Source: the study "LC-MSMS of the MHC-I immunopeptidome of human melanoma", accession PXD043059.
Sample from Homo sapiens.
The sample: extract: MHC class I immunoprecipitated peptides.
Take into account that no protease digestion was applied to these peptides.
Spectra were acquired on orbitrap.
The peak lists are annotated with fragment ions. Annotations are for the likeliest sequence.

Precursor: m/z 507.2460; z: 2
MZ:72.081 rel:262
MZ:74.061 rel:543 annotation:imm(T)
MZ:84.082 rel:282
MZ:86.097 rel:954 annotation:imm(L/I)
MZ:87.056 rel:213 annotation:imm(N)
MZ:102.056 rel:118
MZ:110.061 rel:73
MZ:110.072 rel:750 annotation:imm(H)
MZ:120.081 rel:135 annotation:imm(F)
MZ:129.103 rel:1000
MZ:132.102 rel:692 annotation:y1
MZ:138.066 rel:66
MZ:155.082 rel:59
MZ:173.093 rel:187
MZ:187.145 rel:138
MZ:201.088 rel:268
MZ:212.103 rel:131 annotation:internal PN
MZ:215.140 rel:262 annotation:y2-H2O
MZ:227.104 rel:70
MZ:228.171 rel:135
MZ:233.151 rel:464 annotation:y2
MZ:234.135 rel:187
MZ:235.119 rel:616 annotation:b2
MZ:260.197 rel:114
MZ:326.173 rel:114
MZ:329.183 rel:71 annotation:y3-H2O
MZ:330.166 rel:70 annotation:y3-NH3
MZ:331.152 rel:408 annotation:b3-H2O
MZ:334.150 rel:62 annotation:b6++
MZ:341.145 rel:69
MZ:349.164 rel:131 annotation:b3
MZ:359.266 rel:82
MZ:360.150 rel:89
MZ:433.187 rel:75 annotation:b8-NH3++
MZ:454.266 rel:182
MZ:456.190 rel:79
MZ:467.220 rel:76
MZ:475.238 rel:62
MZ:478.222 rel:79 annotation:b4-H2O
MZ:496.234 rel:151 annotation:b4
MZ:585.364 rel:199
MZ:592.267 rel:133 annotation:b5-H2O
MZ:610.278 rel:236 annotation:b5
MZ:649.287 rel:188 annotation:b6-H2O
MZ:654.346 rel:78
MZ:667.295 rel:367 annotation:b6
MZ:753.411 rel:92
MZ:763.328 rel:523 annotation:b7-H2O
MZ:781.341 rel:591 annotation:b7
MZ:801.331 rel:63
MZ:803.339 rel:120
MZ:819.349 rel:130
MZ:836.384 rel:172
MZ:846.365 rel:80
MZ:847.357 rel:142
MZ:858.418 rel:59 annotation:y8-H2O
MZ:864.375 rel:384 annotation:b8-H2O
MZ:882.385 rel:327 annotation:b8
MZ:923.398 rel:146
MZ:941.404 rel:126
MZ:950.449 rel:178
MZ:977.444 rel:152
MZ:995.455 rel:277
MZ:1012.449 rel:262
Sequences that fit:
#1 HPNFNGNTL - 99%
Elemental formula: C44H64N14O14
Matched intensity: 59%
Bonds covered: 7 of 8
Protein: Trypsin (P00761)
Position in protein: 81-89
Measured neutral mass: 1012.477 Da
Probably co-isolated: AEVKPEVKI/2 at m/z 506.81, with 201.088 [b2] | 260.197 [y2] | 359.266 [y3] | 585.364 [y5] | 654.346 [b6] | 753.411 [b7]